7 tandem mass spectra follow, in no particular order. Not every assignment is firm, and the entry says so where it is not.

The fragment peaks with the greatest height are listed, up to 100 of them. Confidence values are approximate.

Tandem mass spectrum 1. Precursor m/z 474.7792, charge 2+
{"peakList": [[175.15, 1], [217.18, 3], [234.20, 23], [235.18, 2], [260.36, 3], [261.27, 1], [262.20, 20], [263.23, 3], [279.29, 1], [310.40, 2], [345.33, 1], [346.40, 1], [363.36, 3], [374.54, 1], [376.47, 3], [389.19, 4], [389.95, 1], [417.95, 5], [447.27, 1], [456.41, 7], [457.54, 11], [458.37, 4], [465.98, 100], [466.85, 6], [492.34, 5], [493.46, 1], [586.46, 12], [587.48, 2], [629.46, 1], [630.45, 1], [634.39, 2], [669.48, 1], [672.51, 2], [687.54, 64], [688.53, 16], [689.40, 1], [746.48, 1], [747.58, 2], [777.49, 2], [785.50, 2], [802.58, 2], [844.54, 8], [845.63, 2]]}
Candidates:
- NFTLNVIK (prob. 80%)
- another sequence or form (prob. 20%)
Assigned peaks: a2 234.20 | y2 260.36 | b2 262.20 | b3 363.36 | y7++ 417.95 | y4-NH3 456.41 | parent-H2O++ 465.98 | y5 586.46 | y5 M+1 587.48 | y6 687.54 | y6 M+1 688.53 | b7-NH3 785.50 | b7 802.58

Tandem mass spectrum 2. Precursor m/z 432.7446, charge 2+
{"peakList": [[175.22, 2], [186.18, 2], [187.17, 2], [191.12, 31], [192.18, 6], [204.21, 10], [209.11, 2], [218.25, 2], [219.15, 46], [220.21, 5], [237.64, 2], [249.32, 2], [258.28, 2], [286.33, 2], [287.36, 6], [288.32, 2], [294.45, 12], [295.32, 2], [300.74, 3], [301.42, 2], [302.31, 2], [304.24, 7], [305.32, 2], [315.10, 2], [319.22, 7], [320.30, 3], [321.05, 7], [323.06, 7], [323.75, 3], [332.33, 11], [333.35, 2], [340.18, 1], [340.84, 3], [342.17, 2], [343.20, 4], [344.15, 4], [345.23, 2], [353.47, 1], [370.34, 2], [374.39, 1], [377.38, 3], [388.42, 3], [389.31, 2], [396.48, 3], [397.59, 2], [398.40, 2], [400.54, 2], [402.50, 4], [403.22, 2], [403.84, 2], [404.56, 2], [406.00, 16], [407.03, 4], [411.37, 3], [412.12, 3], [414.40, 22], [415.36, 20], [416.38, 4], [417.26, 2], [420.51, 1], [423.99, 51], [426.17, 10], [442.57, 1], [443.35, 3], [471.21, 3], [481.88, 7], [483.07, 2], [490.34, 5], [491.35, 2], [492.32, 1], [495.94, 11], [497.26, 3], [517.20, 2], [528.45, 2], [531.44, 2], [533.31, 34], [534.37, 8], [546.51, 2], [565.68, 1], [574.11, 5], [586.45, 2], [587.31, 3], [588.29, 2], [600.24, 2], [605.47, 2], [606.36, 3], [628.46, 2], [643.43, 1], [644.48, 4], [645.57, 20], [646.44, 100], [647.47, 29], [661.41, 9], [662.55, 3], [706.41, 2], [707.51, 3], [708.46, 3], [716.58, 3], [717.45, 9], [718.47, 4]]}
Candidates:
- FALTIDGK (prob. 90%)
Monoisotopic mass: 863.4753 Da
Explained intensity: 53%
Backbone bonds with an ion: 5 of 7
Assigned peaks: a2 191.12 | y2 204.21 | b2 219.15 | a3 304.24 | y3 319.22 | b3 332.33 | parent-H2O++ 423.99 | y5 533.31 | y5 M+1 534.37 | y6 646.44 | y6 M+1 647.47 | b6 661.41 | b6 M+1 662.55 | y7 717.45

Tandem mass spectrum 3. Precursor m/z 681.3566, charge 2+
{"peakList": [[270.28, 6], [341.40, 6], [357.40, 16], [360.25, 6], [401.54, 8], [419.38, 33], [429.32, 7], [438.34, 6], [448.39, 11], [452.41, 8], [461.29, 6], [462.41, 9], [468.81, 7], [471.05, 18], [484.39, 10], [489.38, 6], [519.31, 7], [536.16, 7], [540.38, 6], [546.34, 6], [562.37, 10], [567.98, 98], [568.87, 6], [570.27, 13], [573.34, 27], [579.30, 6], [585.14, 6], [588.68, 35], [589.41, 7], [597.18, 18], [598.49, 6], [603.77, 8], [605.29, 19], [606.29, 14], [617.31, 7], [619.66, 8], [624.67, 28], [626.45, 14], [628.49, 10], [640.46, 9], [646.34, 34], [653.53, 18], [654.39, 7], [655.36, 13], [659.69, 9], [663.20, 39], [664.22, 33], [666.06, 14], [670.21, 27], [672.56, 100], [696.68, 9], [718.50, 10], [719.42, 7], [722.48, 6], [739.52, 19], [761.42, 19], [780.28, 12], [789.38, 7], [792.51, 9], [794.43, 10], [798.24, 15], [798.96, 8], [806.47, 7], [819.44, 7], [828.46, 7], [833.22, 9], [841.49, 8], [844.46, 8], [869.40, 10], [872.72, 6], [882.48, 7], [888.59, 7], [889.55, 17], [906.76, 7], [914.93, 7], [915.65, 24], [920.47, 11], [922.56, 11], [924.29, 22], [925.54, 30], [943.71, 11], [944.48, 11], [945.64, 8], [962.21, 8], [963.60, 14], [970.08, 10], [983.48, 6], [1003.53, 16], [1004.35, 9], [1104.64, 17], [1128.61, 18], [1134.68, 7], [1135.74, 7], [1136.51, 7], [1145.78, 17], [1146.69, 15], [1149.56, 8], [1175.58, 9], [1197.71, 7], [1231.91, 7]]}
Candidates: none found

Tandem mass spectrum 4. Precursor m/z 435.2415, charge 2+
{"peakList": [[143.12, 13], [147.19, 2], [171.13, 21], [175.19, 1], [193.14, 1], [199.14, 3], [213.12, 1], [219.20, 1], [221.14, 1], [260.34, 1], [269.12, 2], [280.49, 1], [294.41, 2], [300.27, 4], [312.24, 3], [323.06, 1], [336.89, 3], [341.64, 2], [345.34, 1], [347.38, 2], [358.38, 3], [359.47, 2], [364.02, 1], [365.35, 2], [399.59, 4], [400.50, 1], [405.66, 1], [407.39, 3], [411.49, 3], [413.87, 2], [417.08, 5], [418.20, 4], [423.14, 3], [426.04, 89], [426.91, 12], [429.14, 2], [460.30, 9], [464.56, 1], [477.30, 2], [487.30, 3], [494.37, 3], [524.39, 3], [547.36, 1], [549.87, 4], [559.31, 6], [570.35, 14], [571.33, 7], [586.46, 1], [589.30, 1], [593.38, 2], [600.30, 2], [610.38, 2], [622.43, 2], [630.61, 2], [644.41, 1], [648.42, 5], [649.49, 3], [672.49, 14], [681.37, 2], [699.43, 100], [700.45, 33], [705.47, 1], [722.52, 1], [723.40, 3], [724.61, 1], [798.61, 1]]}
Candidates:
- AVEYFLK (prob. 95%)
Monoisotopic mass: 868.4695 Da
Explained intensity: 64%
Backbone bonds with an ion: 4 of 6
Assigned peaks: a2 143.12 | b2 171.13 | b3 300.27 | y3 407.39 | parent-H2O++ 426.04 | y4 570.35 | y5 699.43 | y5 M+1 700.45 | b6 723.40

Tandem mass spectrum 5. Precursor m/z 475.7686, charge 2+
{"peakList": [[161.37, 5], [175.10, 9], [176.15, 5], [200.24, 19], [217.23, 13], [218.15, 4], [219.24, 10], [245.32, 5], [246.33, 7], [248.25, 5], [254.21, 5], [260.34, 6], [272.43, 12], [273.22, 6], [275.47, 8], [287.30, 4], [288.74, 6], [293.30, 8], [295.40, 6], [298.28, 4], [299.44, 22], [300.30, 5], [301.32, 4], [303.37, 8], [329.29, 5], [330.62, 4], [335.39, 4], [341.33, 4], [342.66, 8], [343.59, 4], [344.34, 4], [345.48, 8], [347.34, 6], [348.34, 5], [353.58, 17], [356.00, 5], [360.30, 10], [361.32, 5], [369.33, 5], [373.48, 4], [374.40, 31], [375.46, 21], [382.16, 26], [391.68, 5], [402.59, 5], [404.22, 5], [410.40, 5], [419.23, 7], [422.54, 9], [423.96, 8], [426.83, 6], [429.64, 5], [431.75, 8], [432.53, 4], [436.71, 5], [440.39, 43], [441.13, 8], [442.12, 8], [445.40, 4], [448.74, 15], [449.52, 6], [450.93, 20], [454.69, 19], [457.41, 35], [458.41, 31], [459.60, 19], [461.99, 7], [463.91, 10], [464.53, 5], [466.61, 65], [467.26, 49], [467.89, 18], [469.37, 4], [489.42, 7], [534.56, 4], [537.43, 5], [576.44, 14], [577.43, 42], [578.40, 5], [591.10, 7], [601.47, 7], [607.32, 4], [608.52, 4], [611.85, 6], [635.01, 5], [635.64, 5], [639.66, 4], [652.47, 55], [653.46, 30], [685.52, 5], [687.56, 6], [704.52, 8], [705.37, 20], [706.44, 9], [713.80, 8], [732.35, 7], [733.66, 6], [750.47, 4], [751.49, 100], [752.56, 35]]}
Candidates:
- AKVYDAGVK (prob. 90%)
Monoisotopic mass: 949.5233 Da
Explained intensity: 42%
Backbone bonds with an ion: 7 of 8
Assigned peaks: b2 200.24 | y2 246.33 | b3 299.44 | y3 303.37 | y4 374.40 | y8++ 440.39 | b4-NH3 445.40 | parent-H2O++ 466.61 | y5 489.42 | b5 577.43 | b5 M+1 578.40 | y6 652.47 | y6 M+1 653.46 | b7-H2O 687.56 | b7 705.37 | b7 M+1 706.44 | y7 751.49 | y7 M+1 752.56

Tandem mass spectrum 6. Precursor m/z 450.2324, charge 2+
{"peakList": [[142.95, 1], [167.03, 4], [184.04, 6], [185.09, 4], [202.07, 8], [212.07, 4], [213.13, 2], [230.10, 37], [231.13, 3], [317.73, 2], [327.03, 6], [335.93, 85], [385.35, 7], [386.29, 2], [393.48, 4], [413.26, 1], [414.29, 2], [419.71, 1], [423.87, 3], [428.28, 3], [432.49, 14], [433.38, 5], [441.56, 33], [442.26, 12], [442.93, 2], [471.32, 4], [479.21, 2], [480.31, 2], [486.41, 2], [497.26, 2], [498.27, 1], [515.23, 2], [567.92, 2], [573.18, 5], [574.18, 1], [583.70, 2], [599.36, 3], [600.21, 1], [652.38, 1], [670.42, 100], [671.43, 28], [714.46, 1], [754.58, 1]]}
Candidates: none found

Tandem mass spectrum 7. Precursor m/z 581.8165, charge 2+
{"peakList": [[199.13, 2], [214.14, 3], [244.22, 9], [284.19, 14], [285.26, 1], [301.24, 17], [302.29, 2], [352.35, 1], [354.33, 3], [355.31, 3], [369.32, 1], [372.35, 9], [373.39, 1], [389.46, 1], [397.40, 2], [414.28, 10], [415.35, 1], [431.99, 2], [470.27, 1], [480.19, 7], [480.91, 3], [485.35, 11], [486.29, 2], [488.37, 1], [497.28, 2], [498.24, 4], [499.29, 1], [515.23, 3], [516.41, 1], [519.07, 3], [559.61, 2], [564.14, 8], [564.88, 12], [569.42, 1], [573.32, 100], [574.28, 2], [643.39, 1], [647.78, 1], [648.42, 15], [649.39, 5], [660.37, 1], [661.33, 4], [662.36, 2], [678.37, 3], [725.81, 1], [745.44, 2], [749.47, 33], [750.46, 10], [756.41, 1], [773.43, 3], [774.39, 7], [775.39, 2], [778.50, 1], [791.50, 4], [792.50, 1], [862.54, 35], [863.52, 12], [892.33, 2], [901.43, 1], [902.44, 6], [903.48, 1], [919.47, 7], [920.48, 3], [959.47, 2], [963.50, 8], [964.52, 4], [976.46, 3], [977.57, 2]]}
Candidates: no confident match

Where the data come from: Organisms in this study: Bathymodiolus thermophilus and Bathymodiolus azoricus. Recorded for this sample: material: gill tissue. The protease used was trypsin. Fragments were measured at unit resolution, so match them within 0.5 m/z.